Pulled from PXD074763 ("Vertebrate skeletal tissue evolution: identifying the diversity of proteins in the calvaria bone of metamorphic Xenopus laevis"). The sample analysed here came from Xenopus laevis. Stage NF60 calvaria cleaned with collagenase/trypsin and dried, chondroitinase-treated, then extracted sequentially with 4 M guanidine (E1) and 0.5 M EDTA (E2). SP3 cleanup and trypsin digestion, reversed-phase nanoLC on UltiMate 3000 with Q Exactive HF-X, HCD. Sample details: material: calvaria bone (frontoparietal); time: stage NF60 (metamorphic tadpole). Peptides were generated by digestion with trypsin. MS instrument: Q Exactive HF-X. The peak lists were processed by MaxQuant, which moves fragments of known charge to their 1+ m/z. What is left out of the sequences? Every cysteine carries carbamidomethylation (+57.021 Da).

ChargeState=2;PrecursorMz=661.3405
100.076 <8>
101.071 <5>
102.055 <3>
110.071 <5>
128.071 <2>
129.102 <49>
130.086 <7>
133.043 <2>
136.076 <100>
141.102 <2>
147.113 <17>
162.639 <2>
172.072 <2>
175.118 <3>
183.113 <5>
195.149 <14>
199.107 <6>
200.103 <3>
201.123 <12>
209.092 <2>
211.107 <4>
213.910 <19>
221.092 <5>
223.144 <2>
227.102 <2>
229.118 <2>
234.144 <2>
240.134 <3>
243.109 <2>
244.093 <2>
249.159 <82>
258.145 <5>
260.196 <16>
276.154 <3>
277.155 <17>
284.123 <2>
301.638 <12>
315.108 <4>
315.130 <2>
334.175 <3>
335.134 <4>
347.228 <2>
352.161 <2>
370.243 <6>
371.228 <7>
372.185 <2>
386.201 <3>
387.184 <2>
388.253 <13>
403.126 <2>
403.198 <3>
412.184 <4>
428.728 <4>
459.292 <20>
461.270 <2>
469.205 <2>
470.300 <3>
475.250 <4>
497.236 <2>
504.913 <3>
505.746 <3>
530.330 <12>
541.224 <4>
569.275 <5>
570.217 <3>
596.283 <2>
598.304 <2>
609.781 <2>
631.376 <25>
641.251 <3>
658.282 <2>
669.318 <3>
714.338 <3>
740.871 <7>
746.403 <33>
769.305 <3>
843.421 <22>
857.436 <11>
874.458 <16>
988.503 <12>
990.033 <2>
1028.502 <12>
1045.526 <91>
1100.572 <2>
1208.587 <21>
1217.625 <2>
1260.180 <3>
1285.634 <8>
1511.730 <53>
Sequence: IYGNQDTAAQLK (firm)
Modified residues: none | Calculated mass: 1320.6674 Da | Bonds covered: 11 of 11 | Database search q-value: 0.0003 | Measured neutral mass: 1320.666 Da | Order not shown by the fragments: none
Marked peaks: 147.11 is y1, 260.20 is y2, 388.25 is y3, 459.29 is y4, 530.33 is y5, 631.38 is y6, 746.40 is y7, 874.46 is y8, 988.50 is y9, 1045.53 is y10, 1208.59 is y11, 277.16 is b2, 334.18 is b3, 129.10 is y1-H2O, 130.09 is y1-NH3, 370.24 is y3-H2O, 371.23 is y3-NH3, 857.44 is y8-NH3, 428.73 is y8-H2O^2, 1028.50 is y10-NH3, 596.28 is y11-NH3^2, 249.16 is a2, 172.07 is internal-GN, 200.10 is internal-AQ, 221.09 is internal-YG, 243.11 is internal-NQ, 244.09 is internal-QD, 335.13 is internal-YGN, 372.19 is internal-TAAQ, 101.07 is imm(Q), 136.08 is imm(Y)